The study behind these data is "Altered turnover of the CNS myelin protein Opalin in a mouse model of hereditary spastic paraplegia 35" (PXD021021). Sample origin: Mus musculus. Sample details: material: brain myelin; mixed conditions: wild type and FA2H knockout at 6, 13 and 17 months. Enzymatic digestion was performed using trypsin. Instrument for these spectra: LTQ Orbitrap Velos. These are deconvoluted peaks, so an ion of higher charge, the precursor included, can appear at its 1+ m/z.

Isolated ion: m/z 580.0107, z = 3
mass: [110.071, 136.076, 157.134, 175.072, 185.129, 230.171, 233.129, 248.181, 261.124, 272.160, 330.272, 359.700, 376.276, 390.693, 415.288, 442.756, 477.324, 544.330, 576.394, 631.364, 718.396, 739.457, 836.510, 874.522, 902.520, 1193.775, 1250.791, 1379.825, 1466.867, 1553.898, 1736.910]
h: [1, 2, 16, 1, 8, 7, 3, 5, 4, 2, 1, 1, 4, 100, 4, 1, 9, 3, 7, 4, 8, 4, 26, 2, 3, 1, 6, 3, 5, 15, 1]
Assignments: 136.076 = immonium Y; 157.134 = a2; 175.072 = int SS; 185.129 = b2; 230.171 = whole tag; 233.129 = int PY-CO; 261.124 = int PY; 272.160 = b3; 376.276 = y1; 415.288 = int GK[TMT6plex]; 442.756 = b7-H2O++; 477.324 = y2; 544.330 = int EGK[TMT6plex]; 576.394 = y3; 631.364 = int SEGK[TMT6plex]; 739.457 = y4; 836.510 = y5; 874.522 = a7; 902.520 = b7; 1193.775 = y6; 1250.791 = y7; 1379.825 = y8; 1466.867 = y9; 1553.898 = y10
Proposed peptide: ALSSEGK[TMT6plex]PYVTK[TMT6plex]
Posterior probability: 99%
Elemental formula: C73[13C]8H134N16[15N]2O23 | Precursor error: +1.4 ppm | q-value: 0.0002 | Order not fixed by the main ion series: A1-L2